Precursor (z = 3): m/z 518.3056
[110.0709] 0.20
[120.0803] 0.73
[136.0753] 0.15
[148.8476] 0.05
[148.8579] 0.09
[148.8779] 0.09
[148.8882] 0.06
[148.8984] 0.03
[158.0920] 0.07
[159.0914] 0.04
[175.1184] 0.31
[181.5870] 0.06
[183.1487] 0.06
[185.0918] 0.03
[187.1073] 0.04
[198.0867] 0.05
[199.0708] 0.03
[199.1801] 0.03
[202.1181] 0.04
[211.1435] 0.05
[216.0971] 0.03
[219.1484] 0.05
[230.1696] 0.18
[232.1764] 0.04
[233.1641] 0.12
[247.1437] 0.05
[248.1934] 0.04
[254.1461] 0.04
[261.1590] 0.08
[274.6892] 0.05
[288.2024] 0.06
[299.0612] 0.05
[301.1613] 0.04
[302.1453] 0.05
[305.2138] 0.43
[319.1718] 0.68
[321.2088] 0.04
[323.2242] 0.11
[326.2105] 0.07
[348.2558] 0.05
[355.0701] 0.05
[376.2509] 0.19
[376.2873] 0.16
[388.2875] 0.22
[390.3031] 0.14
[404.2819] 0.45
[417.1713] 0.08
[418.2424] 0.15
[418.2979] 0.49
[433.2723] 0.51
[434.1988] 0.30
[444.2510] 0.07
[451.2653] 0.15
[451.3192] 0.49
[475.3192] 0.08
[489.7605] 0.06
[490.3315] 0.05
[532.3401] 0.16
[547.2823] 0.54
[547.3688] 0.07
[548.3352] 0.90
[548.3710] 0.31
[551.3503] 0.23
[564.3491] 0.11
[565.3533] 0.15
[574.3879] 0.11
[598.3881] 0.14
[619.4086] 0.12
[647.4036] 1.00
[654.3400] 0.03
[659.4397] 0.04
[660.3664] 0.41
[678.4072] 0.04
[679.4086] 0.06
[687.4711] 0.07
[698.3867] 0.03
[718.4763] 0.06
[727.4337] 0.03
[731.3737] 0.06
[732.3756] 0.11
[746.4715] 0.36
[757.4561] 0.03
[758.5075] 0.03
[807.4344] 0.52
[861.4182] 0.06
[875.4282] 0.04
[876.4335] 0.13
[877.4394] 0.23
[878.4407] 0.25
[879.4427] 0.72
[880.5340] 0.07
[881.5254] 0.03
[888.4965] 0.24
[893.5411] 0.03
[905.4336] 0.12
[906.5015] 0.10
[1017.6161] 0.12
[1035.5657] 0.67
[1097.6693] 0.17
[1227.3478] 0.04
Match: K[TMTpro]DVVFLIDGSR [confident, 98%]
Elemental formula: C64[13C]7H118N16[15N]2O20
Calculated mass: 1551.8945 Da
Mass error: +0.3 ppm
Explained intensity: 43%
From protein: Collagen alpha-3(VI) chain (Col6a3, E9PWQ3)
Location: 1229-1239
Organism: Mus musculus
Precursor neutral mass: 1551.895 Da
Order not shown by the fragments: K1-D2, G9-S10
Fragment matches: 120.08 is imm. F, 158.09 is y1-NH3, 175.12 is y1, 301.16 is y3-H2O, 302.15 is y3-NH3, 305.21 is whole tag, 319.17 is y3, 417.17 is y4-NH3, 434.20 is y4, 547.28 is y5, 548.34 is b2, 551.35 is b7-H2O(2+), 619.41 is a3, 647.40 is b3, 660.37 is y6, 718.48 is a4, 746.47 is b4, 807.43 is y7, 888.50 is y8-H2O, 893.54 is b5, 906.50 is y8

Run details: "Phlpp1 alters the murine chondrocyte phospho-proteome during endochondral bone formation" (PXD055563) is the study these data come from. Taxon: Mus musculus. The digestion used trypsin. Mass spectrometer used: Orbitrap Fusion Lumos.